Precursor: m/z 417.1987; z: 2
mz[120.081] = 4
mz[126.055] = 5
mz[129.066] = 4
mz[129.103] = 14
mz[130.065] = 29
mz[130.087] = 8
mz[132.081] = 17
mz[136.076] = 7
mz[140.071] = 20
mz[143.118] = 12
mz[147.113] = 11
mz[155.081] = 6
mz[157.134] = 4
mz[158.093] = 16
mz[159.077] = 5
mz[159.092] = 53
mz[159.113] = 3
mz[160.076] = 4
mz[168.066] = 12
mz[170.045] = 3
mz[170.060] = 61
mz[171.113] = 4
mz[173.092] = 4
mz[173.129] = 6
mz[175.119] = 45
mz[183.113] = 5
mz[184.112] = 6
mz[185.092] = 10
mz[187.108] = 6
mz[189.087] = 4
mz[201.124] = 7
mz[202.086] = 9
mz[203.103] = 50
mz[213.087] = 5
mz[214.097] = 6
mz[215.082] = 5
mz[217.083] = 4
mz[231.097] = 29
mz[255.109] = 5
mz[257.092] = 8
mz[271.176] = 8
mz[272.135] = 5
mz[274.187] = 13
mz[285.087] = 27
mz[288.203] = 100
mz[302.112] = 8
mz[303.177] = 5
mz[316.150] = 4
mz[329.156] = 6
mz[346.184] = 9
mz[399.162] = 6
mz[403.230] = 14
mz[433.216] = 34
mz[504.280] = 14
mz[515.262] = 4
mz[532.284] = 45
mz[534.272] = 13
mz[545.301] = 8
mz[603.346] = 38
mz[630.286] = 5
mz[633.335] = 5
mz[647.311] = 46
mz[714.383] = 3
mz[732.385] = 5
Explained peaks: y1 +R at 175.119, y3 +GN at 346.184, y4 +S at 433.216, y5 +V at 532.284, y6 +D at 647.311, b2 +WD at 302.112, y1-NH3 at 158.093, y2-NH3 at 272.135, y3-NH3 at 329.156, y5-NH3 at 515.262, y6-NH3 at 630.286, imm. W at 159.092
Putative peptide: WDVSGNR
Certainty: 99%
Modified residues: none
Mass error: +0.1 ppm
Protein: Bifunctional glutamate/proline--tRNA ligase (Eprs1, Q8CGC7)
Location: 167-173
Species: Mus musculus
Likely interfering peptide: TEVTDLR [z=2] - b2 at 231.097, y2 at 288.203, y3 at 403.230, y4 at 504.280, y5 at 603.346, y6 at 732.385

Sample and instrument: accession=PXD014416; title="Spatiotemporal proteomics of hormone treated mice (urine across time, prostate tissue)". This one is from Mus musculus. Sample conditions: material: prostate; treatment: untreated; time: 8 weeks. The digestion used trypsin. These are HCD spectra acquired on Q Exactive.